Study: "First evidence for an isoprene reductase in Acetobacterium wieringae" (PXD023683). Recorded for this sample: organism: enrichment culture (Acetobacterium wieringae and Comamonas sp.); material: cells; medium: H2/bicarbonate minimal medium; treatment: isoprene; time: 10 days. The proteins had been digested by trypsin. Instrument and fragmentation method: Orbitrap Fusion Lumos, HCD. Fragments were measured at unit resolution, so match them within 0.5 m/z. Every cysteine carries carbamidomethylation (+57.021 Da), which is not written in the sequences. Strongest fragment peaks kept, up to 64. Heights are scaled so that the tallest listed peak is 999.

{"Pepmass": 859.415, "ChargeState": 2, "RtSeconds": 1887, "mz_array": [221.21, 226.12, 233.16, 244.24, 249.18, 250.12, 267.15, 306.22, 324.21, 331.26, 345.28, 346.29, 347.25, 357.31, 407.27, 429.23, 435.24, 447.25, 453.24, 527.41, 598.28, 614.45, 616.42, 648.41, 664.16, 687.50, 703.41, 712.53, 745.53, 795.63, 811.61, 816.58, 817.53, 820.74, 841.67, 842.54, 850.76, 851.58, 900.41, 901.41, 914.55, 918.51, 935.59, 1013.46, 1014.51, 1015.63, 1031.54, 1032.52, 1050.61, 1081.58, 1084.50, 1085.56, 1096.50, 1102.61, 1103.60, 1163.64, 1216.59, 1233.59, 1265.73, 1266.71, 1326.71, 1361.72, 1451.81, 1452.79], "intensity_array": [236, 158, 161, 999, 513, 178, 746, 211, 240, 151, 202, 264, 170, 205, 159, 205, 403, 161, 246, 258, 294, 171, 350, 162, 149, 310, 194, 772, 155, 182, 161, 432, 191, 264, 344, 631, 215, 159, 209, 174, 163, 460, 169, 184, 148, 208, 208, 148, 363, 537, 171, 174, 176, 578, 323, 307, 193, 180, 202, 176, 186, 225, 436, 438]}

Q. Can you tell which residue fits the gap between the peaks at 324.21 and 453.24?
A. That is a gap of 129.03, so it matches glutamate (E) (residue mass 129.04).

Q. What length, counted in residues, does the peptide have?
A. Length: 15 residues.

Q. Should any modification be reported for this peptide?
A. No, there is none to report.

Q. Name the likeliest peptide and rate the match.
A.
  EHGEYSTNIAMQLPK (prob. 0.99)

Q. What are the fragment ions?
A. 244.24 -> y2 | 249.18 -> b2-H2O | 267.15 -> b2 | 306.22 -> b3-H2O | 324.21 -> b3 | 357.31 -> y3 | 435.24 -> b4-H2O | 453.24 -> b4 | 598.28 -> b5-H2O | 616.42 -> y5 | 687.50 -> y6 | 703.41 -> b6 | 850.76 -> precursor-H2O²⁺ | 900.41 -> b8-H2O | 914.55 -> y8 | 918.51 -> b8 | 1013.46 -> b9-H2O | 1015.63 -> y9 | 1031.54 -> b9 | 1032.52 -> b9 13C | 1084.50 -> b10-H2O | 1085.56 -> b10-NH3 | 1102.61 -> y10 | 1103.60 -> y10 13C | 1216.59 -> b11-NH3 | 1233.59 -> b11 | 1265.73 -> y11 | 1266.71 -> y11 13C | 1361.72 -> b12 | 1451.81 -> y13 | 1452.79 -> y13 13C

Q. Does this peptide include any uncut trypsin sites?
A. Zero missed sites.